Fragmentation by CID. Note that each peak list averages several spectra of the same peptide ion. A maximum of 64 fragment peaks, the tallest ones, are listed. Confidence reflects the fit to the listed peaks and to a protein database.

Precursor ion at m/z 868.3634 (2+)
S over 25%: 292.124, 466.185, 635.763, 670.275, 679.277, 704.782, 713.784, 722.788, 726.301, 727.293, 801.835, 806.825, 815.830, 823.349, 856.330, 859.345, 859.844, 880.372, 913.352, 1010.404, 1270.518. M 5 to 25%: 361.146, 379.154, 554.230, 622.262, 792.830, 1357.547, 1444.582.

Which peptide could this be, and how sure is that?
RPDDNEEGPPYSSWS, probability 0.99

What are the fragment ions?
[(292.124, "y(2)"), (361.146, "y(3)-H2O"), (379.154, "y(3)"), (466.185, "y(4)"), (554.230, "b(10)++"), (635.763, "b(11)++"), (670.275, "b(12)-H2O++"), (679.277, "b(12)++"), (713.784, "b(13)-H2O++"), (722.788, "b(13)++"), (726.301, "y(6)"), (727.293, "b(6)"), (806.825, "b(14)-H2O++"), (815.830, "b(14)++"), (823.349, "y(7)"), (856.330, "b(7)"), (859.345, "parent-H2O++"), (859.844, "parent-NH3++"), (880.372, "y(8)"), (913.352, "b(8)"), (1010.404, "b(9)"), (1270.518, "b(11)"), (1357.547, "b(12)"), (1444.582, "b(13)")]

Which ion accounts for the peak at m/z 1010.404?
m/z 1010.404 represents b(9), namely the first 9 residues (RPDDNEEGP), charge 1+.